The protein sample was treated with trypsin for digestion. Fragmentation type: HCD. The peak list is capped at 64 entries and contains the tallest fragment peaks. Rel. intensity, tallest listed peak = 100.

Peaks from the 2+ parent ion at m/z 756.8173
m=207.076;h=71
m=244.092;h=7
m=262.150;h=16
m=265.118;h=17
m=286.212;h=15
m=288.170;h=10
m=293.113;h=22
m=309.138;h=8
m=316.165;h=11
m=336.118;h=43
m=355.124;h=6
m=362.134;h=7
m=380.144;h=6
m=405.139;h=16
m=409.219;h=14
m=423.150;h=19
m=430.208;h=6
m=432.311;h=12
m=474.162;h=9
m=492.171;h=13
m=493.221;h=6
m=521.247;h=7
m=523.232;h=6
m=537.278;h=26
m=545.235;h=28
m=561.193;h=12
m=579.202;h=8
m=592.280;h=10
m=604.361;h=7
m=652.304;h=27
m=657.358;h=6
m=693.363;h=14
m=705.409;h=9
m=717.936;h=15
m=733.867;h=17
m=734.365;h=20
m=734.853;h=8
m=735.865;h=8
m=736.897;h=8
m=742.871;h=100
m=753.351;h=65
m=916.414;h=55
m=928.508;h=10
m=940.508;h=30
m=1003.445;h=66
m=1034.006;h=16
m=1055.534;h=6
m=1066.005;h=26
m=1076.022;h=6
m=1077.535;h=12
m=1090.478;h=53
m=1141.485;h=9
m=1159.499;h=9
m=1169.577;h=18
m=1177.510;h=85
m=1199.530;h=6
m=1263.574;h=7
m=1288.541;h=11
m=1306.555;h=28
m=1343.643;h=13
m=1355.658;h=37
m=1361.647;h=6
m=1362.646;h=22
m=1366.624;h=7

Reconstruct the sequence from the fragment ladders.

The precursor sits at m/z 756.8173 with charge 2+, so the neutral mass is 1511.620 Da.

Here is the y series, read from the C-terminus and starting from water plus a proton (19.018):
y2 262.150: +243.132 = a mass that would fit D + K, or R + S
y3 409.219: +147.069 = F
y4 537.278: +128.059 = Q
y5 652.304: +115.026 = D
y6 753.351: +101.047 = T
y7 916.414: +163.063 = Y
y8 1003.445: +87.031 = S
y9 1090.478: +87.033 = S
y10 1177.510: +87.032 = S
y11 1306.555: +129.045 = E
Delta mass, final y ion to intact peptide (MH+): 206.07 = Y with the terminal +43.01

The b series goes from the N-terminus, and its starting value is a proton (1.007):
b1 207.076: +206.069 = Y with the terminal +43.01
b2 336.118: +129.042 = E
b3 423.150: +87.032 = S

Partial sequence: [Carbamyl]-YESSSYTDQF[gap 243.132].

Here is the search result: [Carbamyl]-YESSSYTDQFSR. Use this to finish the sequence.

243.132 = SR (calculated 243.133)
Total: 1511.616 Da calculated, 1511.620 Da from the precursor.

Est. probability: 99%
Peak labels:
y10: 1177.510
b1: 207.076
y8: 1003.445
y6: 753.351
y7: 916.414
y9: 1090.478
b2: 336.118
y11: 1306.555
y5: 652.304
y4: 537.278
b3: 423.150
internal-YT: 265.118
b3-H2O: 405.139
y2: 262.150
y3: 409.219
b4-H2O: 492.171
y11-H2O: 1288.541
y10-H2O: 1159.499
b5-H2O: 579.202
internal-YTD-H2O: 362.134
internal-DQ: 244.092
internal-YTD: 380.144
y8-H2O^2: 493.221